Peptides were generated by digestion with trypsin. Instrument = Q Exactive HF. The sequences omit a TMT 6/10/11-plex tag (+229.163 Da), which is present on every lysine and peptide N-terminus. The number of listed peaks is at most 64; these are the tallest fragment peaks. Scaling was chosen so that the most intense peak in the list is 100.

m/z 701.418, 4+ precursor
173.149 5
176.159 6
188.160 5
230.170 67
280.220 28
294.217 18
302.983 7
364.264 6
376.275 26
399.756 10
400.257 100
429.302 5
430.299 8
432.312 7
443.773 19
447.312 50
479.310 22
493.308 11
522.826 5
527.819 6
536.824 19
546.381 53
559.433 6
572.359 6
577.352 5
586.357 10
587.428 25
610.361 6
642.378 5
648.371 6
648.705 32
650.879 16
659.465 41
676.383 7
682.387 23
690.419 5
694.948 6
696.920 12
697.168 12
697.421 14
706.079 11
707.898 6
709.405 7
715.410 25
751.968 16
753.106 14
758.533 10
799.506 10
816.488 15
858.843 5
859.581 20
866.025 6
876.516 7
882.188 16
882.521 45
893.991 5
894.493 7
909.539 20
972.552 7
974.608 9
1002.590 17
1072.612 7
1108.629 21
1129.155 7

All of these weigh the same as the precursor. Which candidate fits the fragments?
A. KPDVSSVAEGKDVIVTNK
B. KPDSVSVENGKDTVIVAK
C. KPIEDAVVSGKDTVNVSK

Option: B; peptide: KPDSVSVENGKDTVIVAK.

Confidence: 99%
Peak identities:
- y1, 376.275
- y2, 447.312
- y3, 546.381
- y4, 659.465
- y5, 758.533
- y6, 859.581
- y6^2, 430.299
- y7, 974.608
- y9^2, 694.948
- y10^2, 751.968
- y11^2, 816.488
- y12^2, 866.025
- y13^2, 909.539
- y15^2, 1002.590
- y17^2, 1108.629
- b1, 587.428
- b1^2, 294.217
- b3, 799.506
- b3^2, 400.257
- b4^2, 443.773
- b5^2, 493.308
- b6^2, 536.824
- b7^2, 586.357
- b8^2, 650.879
- b9^2, 707.898
- b11^3, 610.361
- b12^2, 972.552
- b12^3, 648.705
- b13^3, 682.387
- b14^2, 1072.612
- b14^3, 715.410
- b15^2, 1129.155
- b15^3, 753.106
- y2-18, 429.302
- b6-18^2, 527.819
- b7-18^2, 577.352
- a1, 559.433
- p-18^4, 696.920
- p-17^4, 697.168
- whole tag, 230.170
- p-17^4 isotope, 697.421